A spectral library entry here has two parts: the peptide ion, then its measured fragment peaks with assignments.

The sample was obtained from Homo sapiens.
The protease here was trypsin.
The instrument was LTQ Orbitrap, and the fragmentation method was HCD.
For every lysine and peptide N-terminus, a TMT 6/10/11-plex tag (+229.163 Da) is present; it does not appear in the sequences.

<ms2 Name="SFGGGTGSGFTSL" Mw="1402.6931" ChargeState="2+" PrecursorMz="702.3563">
<mass_to_charge>110.071 120.081 132.102 136.076 141.102 159.092 169.098 175.119 189.087 219.134 230.114 230.171 248.181 252.135 278.114 301.208 372.282 376.276 400.276 422.712 447.314 464.271 513.361 521.294 548.361 578.313 635.336 676.424 734.443 736.384 762.473 789.464 790.467 793.404 849.469 852.442 880.436 920.512 937.458 1056.532</mass_to_charge>
<height>361 808 88 351 102 247 103 94 122 165 107 892 278 140 96 223 92 440 417 104 335 89 662 88 384 96 172 518 192 129 132 107 1000 147 143 93 162 87 269 97</height>
<ion>"" "F immonium" "y1" "" "" "" "" "" "" "y2" "" "whole tag" "" "" "" "" "" "" "" "" "" "b2" "" "b3" "" "b4" "b5" "" "" "b6" "" "" "" "b7" "" "a8" "b8" "" "b9" ""</ion>
</ms2>
Assignment confidence: 99%